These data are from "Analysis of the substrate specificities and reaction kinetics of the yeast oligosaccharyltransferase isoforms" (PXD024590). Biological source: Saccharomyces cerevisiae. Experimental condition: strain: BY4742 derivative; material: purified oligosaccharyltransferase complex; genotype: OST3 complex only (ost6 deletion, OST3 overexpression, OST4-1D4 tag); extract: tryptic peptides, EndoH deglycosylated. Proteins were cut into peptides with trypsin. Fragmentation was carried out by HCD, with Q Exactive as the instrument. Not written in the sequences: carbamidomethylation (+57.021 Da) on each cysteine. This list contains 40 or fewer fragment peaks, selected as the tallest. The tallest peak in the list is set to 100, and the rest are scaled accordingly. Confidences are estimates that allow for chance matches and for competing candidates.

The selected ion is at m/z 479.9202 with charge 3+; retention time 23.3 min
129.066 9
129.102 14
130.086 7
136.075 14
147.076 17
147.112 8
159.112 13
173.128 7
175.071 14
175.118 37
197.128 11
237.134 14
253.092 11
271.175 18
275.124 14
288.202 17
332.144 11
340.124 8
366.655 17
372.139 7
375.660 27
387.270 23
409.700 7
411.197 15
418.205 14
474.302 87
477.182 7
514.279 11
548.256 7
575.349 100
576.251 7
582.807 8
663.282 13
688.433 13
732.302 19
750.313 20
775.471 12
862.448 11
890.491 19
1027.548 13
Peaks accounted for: 175.118 [y1], 288.202 [y2], 387.270 [y3], 474.302 [y4], 575.349 [y5], 688.433 [y6], 775.471 [y7], 890.491 [y8], 1027.548 [y9], 514.279 [y9^2+], 582.807 [y10^2+], 175.071 [b2], 411.197 [b4], 548.256 [b5], 663.282 [b6], 332.144 [b6^2+], 750.313 [b7], 375.660 [b7^2+], 271.175 [y2-NH3], 732.302 [b7-H2O], 366.655 [b7-H2O^2+], 147.076 [a2], 237.134 [VH internal], 253.092 [HD internal], 275.124 [HH internal], 340.124 [HDS internal], 477.182 [HHDS internal]
Peptide: SSVHHDSLTSVIR (prob. 99%)
Molecular formula: C60H100N20O21 | Bond coverage: 11 of 12 | Protein: Protein NSG2 (NSG2, P53898) | Location: 194-206 | Neutral mass: 1436.739 Da